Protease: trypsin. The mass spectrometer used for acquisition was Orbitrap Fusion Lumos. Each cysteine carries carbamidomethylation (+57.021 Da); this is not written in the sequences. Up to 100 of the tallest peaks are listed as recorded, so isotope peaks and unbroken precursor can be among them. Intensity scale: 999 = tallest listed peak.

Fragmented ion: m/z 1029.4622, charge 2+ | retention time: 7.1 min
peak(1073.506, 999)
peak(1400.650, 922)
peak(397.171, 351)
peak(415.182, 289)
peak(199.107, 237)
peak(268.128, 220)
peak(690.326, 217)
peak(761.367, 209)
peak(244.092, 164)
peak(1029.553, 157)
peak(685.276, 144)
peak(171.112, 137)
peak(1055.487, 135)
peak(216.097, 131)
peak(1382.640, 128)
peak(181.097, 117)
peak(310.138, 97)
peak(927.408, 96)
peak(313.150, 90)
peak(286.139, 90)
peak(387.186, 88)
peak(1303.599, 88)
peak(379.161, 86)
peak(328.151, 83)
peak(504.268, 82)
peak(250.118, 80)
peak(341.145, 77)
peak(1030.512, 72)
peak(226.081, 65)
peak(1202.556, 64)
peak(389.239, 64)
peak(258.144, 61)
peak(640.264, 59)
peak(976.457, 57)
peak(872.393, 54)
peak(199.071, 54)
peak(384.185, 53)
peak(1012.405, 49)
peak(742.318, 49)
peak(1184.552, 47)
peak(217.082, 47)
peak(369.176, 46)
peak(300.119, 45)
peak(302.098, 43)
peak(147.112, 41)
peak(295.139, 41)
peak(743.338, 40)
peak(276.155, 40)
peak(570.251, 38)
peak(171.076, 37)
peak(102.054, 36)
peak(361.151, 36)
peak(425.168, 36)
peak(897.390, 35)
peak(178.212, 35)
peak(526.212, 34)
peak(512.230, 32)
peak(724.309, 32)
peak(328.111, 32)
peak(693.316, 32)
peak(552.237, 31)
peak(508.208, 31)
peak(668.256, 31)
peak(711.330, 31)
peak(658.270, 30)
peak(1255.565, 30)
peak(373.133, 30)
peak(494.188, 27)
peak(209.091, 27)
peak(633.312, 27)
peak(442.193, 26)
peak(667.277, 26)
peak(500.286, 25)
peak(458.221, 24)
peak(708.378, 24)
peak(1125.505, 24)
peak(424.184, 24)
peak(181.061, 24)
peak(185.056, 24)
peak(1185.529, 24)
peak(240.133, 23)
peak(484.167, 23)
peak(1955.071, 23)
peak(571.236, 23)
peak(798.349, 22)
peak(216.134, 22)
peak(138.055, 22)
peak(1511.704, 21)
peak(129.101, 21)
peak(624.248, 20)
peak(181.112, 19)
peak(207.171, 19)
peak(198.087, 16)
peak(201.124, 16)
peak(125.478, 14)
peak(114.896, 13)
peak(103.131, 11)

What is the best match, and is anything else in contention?
NEPTSEPTEPSQAGEDLEK (confidence 0.99)

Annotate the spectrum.
147.112,y1
276.155,y2
389.239,y3
504.268,y4
633.312,y5
690.326,y6
761.367,y7
976.457,y9
1073.506,y10
1202.556,y11
1303.599,y12
1400.650,y13
244.092,b2
341.145,b3
442.193,b4
658.270,b6
129.101,y1-H2O
258.144,y2-H2O
872.393,y8-NH3
1055.487,y10-H2O
1184.552,y11-H2O
1185.529,y11-NH3
1382.640,y13-H2O
226.081,b2-H2O
424.184,b4-H2O
425.168,b4-NH3
640.264,b6-H2O
216.097,a2
313.150,a3
171.112,PT-CO internal
181.097,PT-H2O internal
199.071,SE-H2O internal
199.107,PT internal
217.082,SE internal
268.128,PTS-H2O internal
286.139,PTS internal
302.098,GED internal
310.138,EPT-H2O internal
328.151,EPT internal
373.133,AGED internal
384.185,PSQA internal
415.182,EPTS internal
570.251,PSQAGE internal
102.054,imm E